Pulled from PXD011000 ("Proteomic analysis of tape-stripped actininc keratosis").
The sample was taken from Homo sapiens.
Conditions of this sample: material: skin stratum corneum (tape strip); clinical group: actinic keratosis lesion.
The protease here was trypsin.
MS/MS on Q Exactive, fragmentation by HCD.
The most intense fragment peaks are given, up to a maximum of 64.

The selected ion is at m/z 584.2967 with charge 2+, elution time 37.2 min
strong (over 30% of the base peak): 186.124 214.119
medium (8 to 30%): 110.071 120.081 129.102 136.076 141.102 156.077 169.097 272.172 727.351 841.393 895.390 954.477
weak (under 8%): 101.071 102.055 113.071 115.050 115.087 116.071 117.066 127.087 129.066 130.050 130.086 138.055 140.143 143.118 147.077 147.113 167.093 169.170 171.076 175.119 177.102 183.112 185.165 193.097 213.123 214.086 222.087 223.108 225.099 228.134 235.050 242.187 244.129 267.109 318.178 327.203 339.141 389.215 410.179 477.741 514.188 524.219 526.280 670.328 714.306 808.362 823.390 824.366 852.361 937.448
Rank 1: NVINGGSHAGNK
Est. probability: 0.99
Modified residues: none
Elemental formula: C47H78N18O17
Mass error: -0.3 ppm
Explained intensity: 65%
Backbone bonds with an ion: 7 of 11
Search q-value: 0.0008
Measured neutral mass: 1166.579 Da
Peptide ends: one end was not made by the enzyme
Order not shown by the fragments: N1-V2, G6-H8, G10-N11
Peak annotations: 147.11 is y1+, 318.18 is y3+, 389.22 is y4+, 670.33 is y7+, 727.35 is y8+, 841.39 is y9+, 954.48 is y10+, 477.74 is y10++, 214.12 is b2+, 327.20 is b3+, 129.10 is y1-H2O+, 130.09 is y1-NH3+, 244.13 is y2-NH3+, 824.37 is y9-NH3+, 937.45 is y10-NH3+, 186.12 is a2+, 101.07 is int AG-CO, 115.05 is int GG, 129.07 is int AG, 225.10 is int SH, 228.13 is int IN, 339.14 is int GGSH, 110.07 is Imm-H